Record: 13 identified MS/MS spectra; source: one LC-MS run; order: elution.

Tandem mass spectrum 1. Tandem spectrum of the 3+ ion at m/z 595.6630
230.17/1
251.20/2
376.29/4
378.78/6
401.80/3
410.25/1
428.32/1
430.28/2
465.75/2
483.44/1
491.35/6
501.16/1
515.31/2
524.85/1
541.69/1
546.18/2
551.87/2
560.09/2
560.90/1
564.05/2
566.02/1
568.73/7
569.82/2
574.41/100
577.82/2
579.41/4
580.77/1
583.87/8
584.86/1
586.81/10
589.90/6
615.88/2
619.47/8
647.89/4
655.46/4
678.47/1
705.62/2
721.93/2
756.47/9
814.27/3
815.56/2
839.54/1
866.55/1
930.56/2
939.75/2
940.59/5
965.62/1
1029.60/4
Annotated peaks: 376.29 -> y1 +K(tmt); 491.35 -> y2 +D; 619.47 -> y3 +Q; 756.47 -> y4 +H; 378.78 -> y4 2+; 430.28 -> b2 +(tmt)-LS; 655.46 -> b4 +PQ; 401.80 -> b5 2+ +M(ox); 930.56 -> b6 +Q; 1029.60 -> b7 +V; 515.31 -> b7 2+; 583.87 -> b8 2+ +H; 647.89 -> b9 2+ +Q
Potential peptides:
- (tmt)-LSPQM(ox)QVHQDK(tmt) (secure, 99%)
Precursor error: +0.9 ppm
Cleavages seen: 8 of 10
Protein: Nucleosome-remodeling factor subunit BPTF (BPTF, Q12830)
Residues the ladder does not order: L1-S2, P3-Q4

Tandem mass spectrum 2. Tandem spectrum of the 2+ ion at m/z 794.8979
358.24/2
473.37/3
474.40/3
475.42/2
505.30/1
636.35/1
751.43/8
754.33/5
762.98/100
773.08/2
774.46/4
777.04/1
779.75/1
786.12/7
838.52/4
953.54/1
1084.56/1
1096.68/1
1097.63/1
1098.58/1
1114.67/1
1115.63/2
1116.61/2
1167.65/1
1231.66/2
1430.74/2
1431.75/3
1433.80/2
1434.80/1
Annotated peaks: 838.52 -> y6; 636.35 -> b3 +(tmt)-QFM; 751.43 -> b4 +D; 473.37 -> y3-NH3; 786.12 -> precursor-H2O 2+
Potential peptides:
- (tmt)-QFMDNM(ox)SGGK(tmt) (probable, 90%)
Precursor error: +1.4 ppm
Cleavages seen: 2 of 9
Protein: Mediator of RNA polymerase II transcription subunit 13 (MED13, Q9UHV7)
Residues the ladder does not order: Q1-M3, N5-K10

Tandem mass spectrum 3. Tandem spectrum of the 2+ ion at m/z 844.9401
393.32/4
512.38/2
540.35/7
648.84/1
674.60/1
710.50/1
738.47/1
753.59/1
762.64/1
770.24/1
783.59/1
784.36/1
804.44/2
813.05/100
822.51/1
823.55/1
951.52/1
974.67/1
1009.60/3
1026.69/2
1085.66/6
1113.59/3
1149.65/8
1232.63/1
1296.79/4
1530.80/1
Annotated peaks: 738.47 -> y4; 1149.65 -> y8; 393.32 -> b1 +(tmt)-Y; 540.35 -> b2 +F; 822.51 -> b5 +PGQ; 951.52 -> b6 +E; 804.44 -> b5-H2O; 512.38 -> a2
Potential peptides:
- (tmt)-YFPGQESQM(ox)K(tmt) (probable, 90%)
Precursor error: +0.7 ppm
Cleavages seen: 4 of 9
Protein: Transmembrane and ubiquitin-like domain-containing protein 2 (TMUB2, Q71RG4)
Residues the ladder does not order: P3-Q5, S7-K10

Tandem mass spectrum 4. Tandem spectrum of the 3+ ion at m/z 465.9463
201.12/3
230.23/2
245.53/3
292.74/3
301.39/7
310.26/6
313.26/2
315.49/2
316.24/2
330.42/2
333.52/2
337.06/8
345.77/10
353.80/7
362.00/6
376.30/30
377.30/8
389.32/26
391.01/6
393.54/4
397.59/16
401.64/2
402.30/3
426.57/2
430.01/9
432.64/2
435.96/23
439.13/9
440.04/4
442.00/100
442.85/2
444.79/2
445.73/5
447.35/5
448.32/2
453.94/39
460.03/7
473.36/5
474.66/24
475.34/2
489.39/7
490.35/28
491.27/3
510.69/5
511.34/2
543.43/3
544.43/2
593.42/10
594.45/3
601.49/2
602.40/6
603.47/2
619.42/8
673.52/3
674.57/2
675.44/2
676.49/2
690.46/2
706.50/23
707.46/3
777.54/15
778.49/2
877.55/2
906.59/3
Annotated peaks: 376.30 -> y1 +K(tmt); 490.35 -> y2 +N; 619.42 -> y3 +E; 310.26 -> y3 2+; 690.46 -> y4 +A; 345.77 -> y4 2+; 402.30 -> y5 2+ +L; 593.42 -> b3 +(tmt)-YTV; 706.50 -> b4 +L; 353.80 -> b4 2+; 777.54 -> b5 +A; 389.32 -> b5 2+; 906.59 -> b6 +E; 453.94 -> b6 2+; 473.36 -> y2-NH3; 602.40 -> y3-NH3; 377.30 -> y1 isotope; 491.27 -> y2 isotope; 594.45 -> b3 isotope; 603.47 -> y3-NH3 isotope; 707.46 -> b4 isotope; 778.49 -> b5 isotope
Potential peptides:
- (tmt)-YTVLAENK(tmt) (secure, 99%)
Precursor error: -0.3 ppm
Cleavages seen: 5 of 7
Protein: Splicing factor, suppressor of white-apricot homolog (SFSWAP, Q12872)
Residues the ladder does not order: Y1-V3

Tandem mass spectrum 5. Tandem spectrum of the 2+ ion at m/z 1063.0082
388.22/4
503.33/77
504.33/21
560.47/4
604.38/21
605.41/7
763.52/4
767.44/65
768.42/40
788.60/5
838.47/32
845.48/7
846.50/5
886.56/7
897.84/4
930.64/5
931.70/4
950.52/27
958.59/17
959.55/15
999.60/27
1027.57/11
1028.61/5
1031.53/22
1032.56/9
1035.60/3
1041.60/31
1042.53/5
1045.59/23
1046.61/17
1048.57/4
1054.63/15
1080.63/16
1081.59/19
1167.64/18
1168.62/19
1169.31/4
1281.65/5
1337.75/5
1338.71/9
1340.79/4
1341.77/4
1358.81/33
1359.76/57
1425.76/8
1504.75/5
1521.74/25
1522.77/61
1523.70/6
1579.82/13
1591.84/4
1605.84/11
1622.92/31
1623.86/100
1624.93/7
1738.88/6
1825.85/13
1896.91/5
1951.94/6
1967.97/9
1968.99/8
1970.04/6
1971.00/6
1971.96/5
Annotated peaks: 767.44 -> y7; 1080.63 -> y10 +PTD; 1167.64 -> y11 +S; 1337.75 -> y13 +GL; 1521.74 -> y15 +PS; 1622.92 -> y16 +T; 388.22 -> b2 +(tmt)-AS; 503.33 -> b3 +D; 604.38 -> b4 +T; 788.60 -> b6 +PS; 845.48 -> b7 +G; 958.59 -> b8 +L; 1045.59 -> b9 +S; 1358.81 -> b12 +PTD; 1504.75 -> y15-NH3; 1605.84 -> y16-NH3; 1027.57 -> b9-H2O; 1340.79 -> b12-H2O; 930.64 -> a8; 504.33 -> b3 isotope; 605.41 -> b4 isotope; 768.42 -> y7 isotope; 846.50 -> b7 isotope; 1046.61 -> b9 isotope
Potential peptides:
- (tmt)-ASDTPSGLSPTDTMGTAMR (probable, 90%)
Precursor error: -0.5 ppm
Cleavages seen: 8 of 18
Protein: RNA polymerase II-associated protein 1 (RPAP1, Q9BWH6)
Residues the ladder does not order: A1-S2, P5-S6, P10-D12, T13-R19

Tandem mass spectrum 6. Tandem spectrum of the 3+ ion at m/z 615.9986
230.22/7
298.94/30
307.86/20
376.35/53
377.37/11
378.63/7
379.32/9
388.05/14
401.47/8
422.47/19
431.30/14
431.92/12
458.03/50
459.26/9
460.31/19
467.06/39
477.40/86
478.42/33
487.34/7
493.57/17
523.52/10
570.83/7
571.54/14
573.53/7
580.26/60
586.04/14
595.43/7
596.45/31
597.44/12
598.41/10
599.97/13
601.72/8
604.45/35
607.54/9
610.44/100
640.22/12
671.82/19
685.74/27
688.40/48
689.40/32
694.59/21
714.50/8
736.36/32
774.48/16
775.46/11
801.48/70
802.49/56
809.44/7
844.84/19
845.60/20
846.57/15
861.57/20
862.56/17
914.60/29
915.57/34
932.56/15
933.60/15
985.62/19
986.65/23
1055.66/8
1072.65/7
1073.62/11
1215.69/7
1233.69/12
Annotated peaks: 376.35 -> y1 +K(tmt); 477.40 -> y2 +T; 307.86 -> y3 2+ +H; 774.48 -> y4 +C(cam); 388.05 -> y4 2+; 861.57 -> y5 +S; 431.30 -> y5 2+; 932.56 -> y6 +A; 467.06 -> y6 2+; 523.52 -> y7 2+ +I; 580.26 -> y8 2+ +L; 460.31 -> b2 +(tmt)-DD; 573.53 -> b3 +L; 688.40 -> b4 +D; 801.48 -> b5 +L; 401.47 -> b5 2+; 914.60 -> b6 +I; 458.03 -> b6 2+; 985.62 -> b7 +A; 493.57 -> b7 2+; 1072.65 -> b8 +S; 736.36 -> b11 2+ +C(cam)HT; 596.45 -> y3-H2O; 570.83 -> y8-H2O 2+; 610.44 -> precursor-H2O 3+; 377.37 -> y1 isotope; 478.42 -> y2 isotope
Potential peptides:
- (tmt)-DDLDLIASC(cam)HTK(tmt) (secure, 99%)
Precursor error: +1.7 ppm
Cleavages seen: 10 of 11
Protein: Rho GTPase-activating protein 19 (ARHGAP19, Q14CB8)
Residues the ladder does not order: D1-D2

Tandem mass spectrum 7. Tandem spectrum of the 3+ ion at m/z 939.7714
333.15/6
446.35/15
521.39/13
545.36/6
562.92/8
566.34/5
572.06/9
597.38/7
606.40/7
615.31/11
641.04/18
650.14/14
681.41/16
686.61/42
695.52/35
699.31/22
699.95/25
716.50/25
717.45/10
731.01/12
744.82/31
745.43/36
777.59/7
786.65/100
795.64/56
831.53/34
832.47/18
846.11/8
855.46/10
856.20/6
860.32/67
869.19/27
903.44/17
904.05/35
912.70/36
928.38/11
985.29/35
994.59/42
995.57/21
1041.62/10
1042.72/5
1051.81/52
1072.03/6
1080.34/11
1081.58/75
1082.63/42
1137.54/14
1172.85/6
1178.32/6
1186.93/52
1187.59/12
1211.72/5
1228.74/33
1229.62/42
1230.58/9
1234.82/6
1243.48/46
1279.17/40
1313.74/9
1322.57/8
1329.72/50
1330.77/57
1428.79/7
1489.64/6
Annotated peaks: 333.15 -> y3 +ASR; 446.35 -> y4 +L; 545.36 -> y5 +V; 716.50 -> y7 +GN; 831.53 -> y8 +D; 994.59 -> y9 +Y; 1081.58 -> y10 +S; 1228.74 -> y11 +F; 1329.72 -> y12 +T; 1428.79 -> y13 +V; 566.34 -> b3 +(tmt)-QAH; 681.41 -> b4 +D; 1041.62 -> b8; 521.39 -> b8 2+; 572.06 -> b9 2+ +T; 1229.62 -> b10 +S; 695.52 -> b11 2+ +C(cam); 744.82 -> b12 2+ +V; 795.64 -> b13 2+ +T; 869.19 -> b14 2+ +F; 912.70 -> b15 2+ +S; 1051.81 -> b17 2+ +YD; 1080.34 -> b18 2+ +G; 1186.93 -> b20 2+ +NV; 1243.48 -> b21 2+ +L; 903.44 -> b15-H2O 2+; 717.45 -> y7 isotope; 832.47 -> y8 isotope; 995.57 -> y9 isotope; 1042.72 -> b8 isotope; 1082.63 -> y10 isotope
Potential peptides:
- (tmt)-QAHDSGTDTSC(cam)VTFSYDGNVLASR (secure, 99%)
Precursor error: +1.7 ppm
Cleavages seen: 16 of 23
Protein: WD repeat-containing protein 70 (WDR70, Q9NW82)
Residues the ladder does not order: Q1-H3, S5-D8, A22-R24

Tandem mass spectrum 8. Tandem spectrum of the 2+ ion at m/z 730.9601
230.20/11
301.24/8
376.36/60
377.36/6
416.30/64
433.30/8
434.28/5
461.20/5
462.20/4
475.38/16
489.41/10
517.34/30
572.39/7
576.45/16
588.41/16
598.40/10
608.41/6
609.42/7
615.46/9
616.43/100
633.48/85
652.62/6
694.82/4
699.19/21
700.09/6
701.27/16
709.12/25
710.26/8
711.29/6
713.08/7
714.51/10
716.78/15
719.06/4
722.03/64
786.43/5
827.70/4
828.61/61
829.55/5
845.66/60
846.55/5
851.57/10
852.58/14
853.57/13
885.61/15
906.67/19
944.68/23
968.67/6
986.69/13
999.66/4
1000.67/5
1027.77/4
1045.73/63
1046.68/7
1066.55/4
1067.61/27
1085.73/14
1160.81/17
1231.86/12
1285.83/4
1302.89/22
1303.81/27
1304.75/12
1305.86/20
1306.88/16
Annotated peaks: 376.36 -> y1 +K(tmt); 475.38 -> y2 +V; 576.45 -> y3 +T; 633.48 -> y4 +G; 845.66 -> y6 +IV; 944.68 -> y7 +V; 1045.73 -> y8 +T; 1160.81 -> y9 +D; 301.24 -> b1 +(tmt)-A; 416.30 -> b2 +D; 517.34 -> b3 +T; 616.43 -> b4 +V; 828.61 -> b6 +IV; 885.61 -> b7 +G; 986.69 -> b8 +T; 1085.73 -> b9 +V; 615.46 -> y4-H2O; 714.51 -> y5-H2O; 827.70 -> y6-H2O; 1027.77 -> y8-H2O; 598.40 -> b4-H2O; 968.67 -> b8-H2O; 1067.61 -> b9-H2O; 489.41 -> a3; 588.41 -> a4; 722.03 -> precursor-H2O 2+; 377.36 -> y1 isotope; 829.55 -> b6 isotope; 846.55 -> y6 isotope; 1046.68 -> y8 isotope
Potential peptides:
- (tmt)-ADTVIVGTVK(tmt) (secure, 99%)
Precursor error: +2.8 ppm
Cleavages seen: 8 of 9
Protein: Tumor necrosis factor receptor superfamily member 8 (TNFRSF8, P28908)
Residues the ladder does not order: I5-V6

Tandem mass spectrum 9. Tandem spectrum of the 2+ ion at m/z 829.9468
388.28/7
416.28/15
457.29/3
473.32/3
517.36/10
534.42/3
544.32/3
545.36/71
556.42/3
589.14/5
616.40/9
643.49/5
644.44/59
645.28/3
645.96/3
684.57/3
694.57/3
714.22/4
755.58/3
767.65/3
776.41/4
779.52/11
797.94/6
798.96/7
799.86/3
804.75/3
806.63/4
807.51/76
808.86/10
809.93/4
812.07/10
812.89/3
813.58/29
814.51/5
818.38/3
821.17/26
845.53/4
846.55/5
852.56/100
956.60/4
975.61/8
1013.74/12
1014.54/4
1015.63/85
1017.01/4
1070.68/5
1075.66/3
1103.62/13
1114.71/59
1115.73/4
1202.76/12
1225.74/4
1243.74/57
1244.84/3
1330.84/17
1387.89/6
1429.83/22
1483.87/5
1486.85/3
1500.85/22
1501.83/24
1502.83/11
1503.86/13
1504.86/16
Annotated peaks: 457.29 -> y4; 556.42 -> y5 +V; 684.57 -> y6 +Q; 755.58 -> y7 +A; 852.56 -> y8 +P; 1015.63 -> y9 +Y; 1114.71 -> y10 +V; 1243.74 -> y11 +E; 416.28 -> b1 +(tmt)-W; 545.36 -> b2 +E; 644.44 -> b3 +V; 807.51 -> b4 +Y; 975.61 -> b6 +PA; 1103.62 -> b7 +Q; 1202.76 -> b8 +V; 1330.84 -> b9 +Q; 1387.89 -> b10 +G; 1225.74 -> y11-H2O; 388.28 -> a1; 517.36 -> a2; 616.40 -> a3; 779.52 -> a4; 1075.66 -> a7; 821.17 -> precursor-H2O 2+; 645.28 -> b3 isotope; 1115.73 -> y10 isotope; 1244.84 -> y11 isotope
Potential peptides:
- (tmt)-WEVYPAQVQGPR (secure, 99%)
Precursor error: +0.7 ppm
Cleavages seen: 10 of 11
Protein: Centrosomal protein of 95 kDa (CEP95, Q96GE4)
Residues the ladder does not order: P11-R12

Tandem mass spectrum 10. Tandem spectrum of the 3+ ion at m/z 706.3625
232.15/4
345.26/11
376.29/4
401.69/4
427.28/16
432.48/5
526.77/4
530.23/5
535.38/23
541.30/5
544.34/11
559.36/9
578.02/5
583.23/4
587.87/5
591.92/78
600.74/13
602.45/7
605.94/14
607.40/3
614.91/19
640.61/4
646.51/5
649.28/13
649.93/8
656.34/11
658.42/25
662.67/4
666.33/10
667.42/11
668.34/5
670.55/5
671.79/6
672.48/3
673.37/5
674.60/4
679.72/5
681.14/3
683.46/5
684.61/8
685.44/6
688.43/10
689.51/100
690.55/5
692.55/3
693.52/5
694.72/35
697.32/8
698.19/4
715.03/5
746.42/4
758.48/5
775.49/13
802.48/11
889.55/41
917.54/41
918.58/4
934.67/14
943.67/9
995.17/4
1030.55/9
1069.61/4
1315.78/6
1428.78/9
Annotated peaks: 232.15 -> y2 +GR; 345.26 -> y3 +I; 689.51 -> y6 +PC(cam)S; 802.48 -> y7 +L; 917.54 -> y8 +D; 1030.55 -> y9 +L; 614.91 -> y11 2+ +PT; 671.79 -> y12 2+ +N; 559.36 -> b3 +(tmt)-ESI; 646.51 -> b4 +S; 775.49 -> b5 +E; 889.55 -> b6 +N; 544.34 -> b8 2+ +PT; 600.74 -> b9 2+ +L; 1315.78 -> b10 +D; 658.42 -> b10 2+; 1428.78 -> b11 +L; 715.03 -> b11 2+; 943.67 -> b15 2+; 605.94 -> y11-H2O 2+; 541.30 -> b3-H2O; 1069.61 -> b8-H2O; 535.38 -> b8-H2O 2+; 591.92 -> b9-H2O 2+; 649.28 -> b10-H2O 2+; 934.67 -> b15-H2O 2+; 690.55 -> y6 isotope; 918.58 -> y8 isotope
Potential peptides:
- (tmt)-ESISENPTLDLPC(cam)SIGR (secure, 99%)
Precursor error: -0.8 ppm
Cleavages seen: 10 of 16
Protein: Metal-response element-binding transcription factor 2 (MTF2, Q9Y483)
Residues the ladder does not order: E1-I3, P7-T8, P12-S14, G16-R17

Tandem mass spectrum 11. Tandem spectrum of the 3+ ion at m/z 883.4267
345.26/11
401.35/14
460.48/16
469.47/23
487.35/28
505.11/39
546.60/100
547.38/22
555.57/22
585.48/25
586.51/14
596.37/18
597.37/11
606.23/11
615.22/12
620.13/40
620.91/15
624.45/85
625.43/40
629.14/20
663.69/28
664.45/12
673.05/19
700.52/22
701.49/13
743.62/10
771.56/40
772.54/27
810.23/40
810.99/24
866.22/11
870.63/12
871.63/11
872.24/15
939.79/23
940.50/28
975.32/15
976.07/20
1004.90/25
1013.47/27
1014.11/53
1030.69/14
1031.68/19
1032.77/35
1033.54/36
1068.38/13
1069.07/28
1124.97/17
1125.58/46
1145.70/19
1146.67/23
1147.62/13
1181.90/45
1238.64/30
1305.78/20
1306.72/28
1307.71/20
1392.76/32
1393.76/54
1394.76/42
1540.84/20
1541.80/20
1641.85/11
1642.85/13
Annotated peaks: 401.35 -> y3 +ILR; 585.48 -> y5 +AL; 700.52 -> y6 +D; 771.56 -> y7 +A; 870.63 -> y8 +V; 1030.69 -> y9 +C(cam); 1145.70 -> y10 +D; 1305.78 -> y11 +C(cam); 1392.76 -> y12 +S; 345.26 -> b1 +(tmt)-D; 487.35 -> b3 +AA; 624.45 -> b4 +H; 469.47 -> b7 2+ +PSE; 505.11 -> b8 2+ +A; 555.57 -> b9 2+ +T; 629.14 -> b10 2+ +F; 810.23 -> b13 2+ +SC(cam)D; 939.79 -> b15 2+ +C(cam)V; 975.32 -> b16 2+ +A; 1032.77 -> b17 2+ +D; 1068.38 -> b18 2+ +A; 1124.97 -> b19 2+ +L; 1238.64 -> b10-H2O; 743.62 -> b12-H2O 2+; 596.37 -> a4; 625.43 -> b4 isotope; 701.49 -> y6 isotope
Potential peptides:
- (tmt)-DAAHPSEATFSC(cam)DC(cam)VADALILR (secure, 99%)
Precursor error: +0.4 ppm
Cleavages seen: 16 of 21
Protein: Non-homologous end-joining factor 1 (NHEJ1, Q9H9Q4)
Residues the ladder does not order: P5-E7, I20-R22

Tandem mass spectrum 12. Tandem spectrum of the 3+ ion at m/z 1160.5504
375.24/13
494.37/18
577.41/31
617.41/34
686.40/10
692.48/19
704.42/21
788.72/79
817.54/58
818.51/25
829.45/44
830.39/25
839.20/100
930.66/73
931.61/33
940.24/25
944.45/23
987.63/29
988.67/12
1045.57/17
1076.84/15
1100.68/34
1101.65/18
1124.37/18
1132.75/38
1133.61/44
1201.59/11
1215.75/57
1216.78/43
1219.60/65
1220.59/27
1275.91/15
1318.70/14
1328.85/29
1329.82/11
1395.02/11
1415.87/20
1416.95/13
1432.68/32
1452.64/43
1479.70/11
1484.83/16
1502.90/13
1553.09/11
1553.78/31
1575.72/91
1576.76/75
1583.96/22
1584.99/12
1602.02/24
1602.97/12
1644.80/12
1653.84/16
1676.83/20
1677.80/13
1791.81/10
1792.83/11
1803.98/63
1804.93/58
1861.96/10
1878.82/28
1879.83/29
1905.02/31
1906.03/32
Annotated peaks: 375.24 -> y3 +TVR; 577.41 -> y5 +SD; 692.48 -> y6 +D; 829.45 -> y7 +H; 944.45 -> y8 +D; 1045.57 -> y9 +T; 1219.60 -> y11 +SS; 1318.70 -> y12 +V; 1575.72 -> y14 +PC(cam); 1676.83 -> y15 +T; 839.20 -> y15 2+; 1791.81 -> y16 +D; 1878.82 -> y17 +S; 940.24 -> y17 2+; 1076.84 -> y20 2+ +SSV; 1275.91 -> y24 2+; 617.41 -> b4; 704.42 -> b5 +S; 817.54 -> b6 +L; 930.66 -> b7 +I; 987.63 -> b8 +G; 494.37 -> b8 2+; 1100.68 -> b9 +L; 1215.75 -> b10 +D; 1328.85 -> b11 +L; 1415.87 -> b12 +S; 1502.90 -> b13 +S; 1602.02 -> b14 +V; 1803.98 -> b16 +SD; 1905.02 -> b17 +T; 1395.02 -> b25 2+; 1452.64 -> b26 2+ +D; 1201.59 -> y11-H2O; 686.40 -> b5-H2O; 1484.83 -> b13-H2O; 1583.96 -> b14-H2O; 1132.75 -> y10 or y21 2+; 818.51 -> b6 isotope; 830.39 -> y7 isotope; 931.61 -> b7 isotope; 988.67 -> b8 isotope; 1101.65 -> b9 isotope; 1216.78 -> b10 isotope; 1220.59 -> y11 isotope; 1329.82 -> b11 isotope; 1416.95 -> b12 isotope; 1576.76 -> y14 isotope; 1584.99 -> b14-H2O isotope; 1602.97 -> b14 isotope; 1677.80 -> y15 isotope; 1792.83 -> y16 isotope; 1804.93 -> b16 isotope; 1879.83 -> y17 isotope; 1906.03 -> b17 isotope
Potential peptides:
- (tmt)-SNADSLIGLDLSSVSDTPC(cam)VSSTDHDSDTVR (secure, 99%)
Precursor error: +2.4 ppm
Cleavages seen: 22 of 30
Protein: Zinc finger FYVE domain-containing protein 16 (ZFYVE16, Q7Z3T8)
Residues the ladder does not order: S1-D4, P18-C19, S27-D28, T29-R31

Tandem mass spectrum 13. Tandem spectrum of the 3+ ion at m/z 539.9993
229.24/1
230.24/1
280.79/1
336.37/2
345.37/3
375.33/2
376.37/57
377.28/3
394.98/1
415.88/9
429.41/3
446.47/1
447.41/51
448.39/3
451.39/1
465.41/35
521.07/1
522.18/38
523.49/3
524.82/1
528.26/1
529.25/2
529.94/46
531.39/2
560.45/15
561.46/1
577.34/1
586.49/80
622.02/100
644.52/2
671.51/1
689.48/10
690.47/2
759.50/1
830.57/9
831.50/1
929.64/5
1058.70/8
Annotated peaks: 376.37 -> y1 +K(tmt); 447.41 -> y2 +A; 560.45 -> y3 +L; 689.48 -> y4 +E; 345.37 -> y4 2+; 759.50 -> b5; 830.57 -> b6 +A; 415.88 -> b6 2+; 929.64 -> b7 +V; 465.41 -> b7 2+; 1058.70 -> b8 +E; 529.94 -> b8 2+; 586.49 -> b9 2+ +L; 622.02 -> b10 2+ +A; 429.41 -> y2-H2O; 377.28 -> y1 isotope; 448.39 -> y2 isotope; 561.46 -> y3 isotope; 690.47 -> y4 isotope; 831.50 -> b6 isotope
Potential peptides:
- (tmt)-TSIIDAVELAK(tmt) (secure, 99%)
Precursor error: +0.4 ppm
Cleavages seen: 6 of 10
Protein: Single-strand DNA endonuclease ASTE1 (ASTE1, Q2TB18)
Residues the ladder does not order: T1-D5

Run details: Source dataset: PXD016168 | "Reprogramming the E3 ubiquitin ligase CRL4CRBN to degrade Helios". Taxon: Homo sapiens. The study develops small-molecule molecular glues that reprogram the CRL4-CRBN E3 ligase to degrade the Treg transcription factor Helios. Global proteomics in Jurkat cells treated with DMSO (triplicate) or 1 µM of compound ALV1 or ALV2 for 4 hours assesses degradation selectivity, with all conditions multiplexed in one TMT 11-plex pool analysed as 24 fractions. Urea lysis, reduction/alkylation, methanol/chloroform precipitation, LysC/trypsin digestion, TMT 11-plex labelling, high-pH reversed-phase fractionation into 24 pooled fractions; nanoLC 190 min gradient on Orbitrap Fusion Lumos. Experimental condition: run type: fraction series; strain: Jurkat; material: cells; health: T-cell acute lymphoblastic leukemia cell line; time: 4 hours; tmt channels: vehicle (DMSO) x3, ALV1 1 µM, ALV2 1 µM; fraction: 17. Proteolytic enzyme: trypsin. Setup: Orbitrap Fusion Lumos, CID. Low-resolution MS/MS; allow 0.5 m/z on fragment masses.